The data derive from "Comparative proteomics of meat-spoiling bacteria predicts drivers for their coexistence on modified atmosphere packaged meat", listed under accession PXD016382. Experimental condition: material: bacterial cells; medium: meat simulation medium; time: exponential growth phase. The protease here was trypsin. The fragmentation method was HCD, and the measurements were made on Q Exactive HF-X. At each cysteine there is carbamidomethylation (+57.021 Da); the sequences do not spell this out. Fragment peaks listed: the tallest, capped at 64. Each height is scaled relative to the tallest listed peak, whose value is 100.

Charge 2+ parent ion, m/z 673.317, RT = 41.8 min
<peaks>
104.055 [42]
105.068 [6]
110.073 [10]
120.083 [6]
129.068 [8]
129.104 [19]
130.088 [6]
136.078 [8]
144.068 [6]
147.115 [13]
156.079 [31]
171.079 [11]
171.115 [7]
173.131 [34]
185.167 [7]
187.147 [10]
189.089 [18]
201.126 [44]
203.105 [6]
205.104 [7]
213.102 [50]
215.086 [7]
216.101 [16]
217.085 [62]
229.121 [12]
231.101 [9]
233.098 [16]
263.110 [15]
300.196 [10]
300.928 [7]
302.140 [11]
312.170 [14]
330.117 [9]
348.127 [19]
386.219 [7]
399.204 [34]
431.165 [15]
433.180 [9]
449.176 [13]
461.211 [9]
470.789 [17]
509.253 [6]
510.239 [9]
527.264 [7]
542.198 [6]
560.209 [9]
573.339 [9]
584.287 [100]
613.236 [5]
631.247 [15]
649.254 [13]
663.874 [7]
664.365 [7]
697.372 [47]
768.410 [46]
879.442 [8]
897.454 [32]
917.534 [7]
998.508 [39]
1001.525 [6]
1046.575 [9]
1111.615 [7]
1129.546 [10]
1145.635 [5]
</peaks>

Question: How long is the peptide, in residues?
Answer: 13 residues long.

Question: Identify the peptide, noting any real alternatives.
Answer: TDMTEAIGQSVGH 0.99

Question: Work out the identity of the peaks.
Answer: imm M = 104.055, imm H = 110.073, y1 = 156.079, int(IG) = 171.115, a2 = 189.089, int(TE-CO) = 203.105, int(MT-CO) = 205.104, y2 = 213.102, int(MT-H2O) = 215.086, int(QS) = 216.101, b2 = 217.085, int(TE) = 231.101, int(MT) = 233.098, int(TEA) = 302.140, y3 = 312.170, b3-H2O = 330.117, b3 = 348.127, y4 = 399.204, b4-H2O = 431.165, int(MTEA) = 433.180, b4 = 449.176, y5-H2O = 509.253, y5-NH3 = 510.239, y5 = 527.264, b5-H2O = 560.209, y6 = 584.287, b6-H2O = 631.247, b6 = 649.254, y7 = 697.372, y8 = 768.410, y9-H2O = 879.442, y9 = 897.454, y10 = 998.508, y11 = 1129.546

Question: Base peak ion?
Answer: m/z 584.287, ion y6, the last 6 residues (GQSVGH), charge 1+.